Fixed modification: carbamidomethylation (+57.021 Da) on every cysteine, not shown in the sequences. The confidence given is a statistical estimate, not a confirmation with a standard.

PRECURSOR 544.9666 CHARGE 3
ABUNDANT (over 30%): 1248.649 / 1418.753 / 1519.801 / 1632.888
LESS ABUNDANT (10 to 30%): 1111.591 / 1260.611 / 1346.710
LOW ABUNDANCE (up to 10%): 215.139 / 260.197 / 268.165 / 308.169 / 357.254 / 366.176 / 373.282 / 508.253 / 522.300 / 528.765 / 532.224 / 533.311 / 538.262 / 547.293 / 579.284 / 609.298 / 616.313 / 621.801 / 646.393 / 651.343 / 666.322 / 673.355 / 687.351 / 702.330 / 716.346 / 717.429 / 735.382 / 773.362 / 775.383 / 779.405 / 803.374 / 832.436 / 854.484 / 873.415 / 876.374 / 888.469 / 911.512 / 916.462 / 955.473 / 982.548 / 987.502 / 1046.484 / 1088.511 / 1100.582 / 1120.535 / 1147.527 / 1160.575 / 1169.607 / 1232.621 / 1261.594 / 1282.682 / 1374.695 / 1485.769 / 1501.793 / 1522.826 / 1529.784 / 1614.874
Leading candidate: ITAVHEAGHAICLLK
Conf.: confident, 99%
Elemental formula: C72H121N21O20S; Calculated mass: 1631.8817 Da; Explained intensity: 77%; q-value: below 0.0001; Observed mass: 1631.878 Da; Stretches of unproven order: A3-V4, L14-K15
Fragment assignments: 215.139 b2+ | 260.197 y2+ | 268.165 b3-H2O+ | 308.169 int. AVH | 366.176 int. VHE | 373.282 y3+ | 522.300 b5+ | 533.311 y4+ | 547.293 y10-H2O++ | 616.313 y11-NH3++ | 621.801 b12-H2O++ | 646.393 y5+ | 651.343 b6+ | 687.351 b13++ | 717.429 y6+ | 779.405 b8+ | 854.484 y7+ | 888.469 a9+ | 911.512 y8+ | 916.462 b9+ | 982.548 y9+ | 987.502 b10+ | 1100.582 b11+ | 1111.591 y10+ | 1232.621 a12+ | 1248.649 y11+ | 1260.611 b12+ | 1418.753 y13+ | 1501.793 y14-H2O+ | 1519.801 y14+ | 1632.888 prec+

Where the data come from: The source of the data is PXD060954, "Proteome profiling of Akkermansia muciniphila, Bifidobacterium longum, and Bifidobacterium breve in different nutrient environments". Species sampled: Akkermansia muciniphila ATCC BAA-835. The sample: strain: ATCC BAA-835; treatment: monoculture; medium: BHI base medium; material: cell pellet; time: 24 h. Enzyme used for proteolysis: trypsin. Acquired on timsTOF Pro.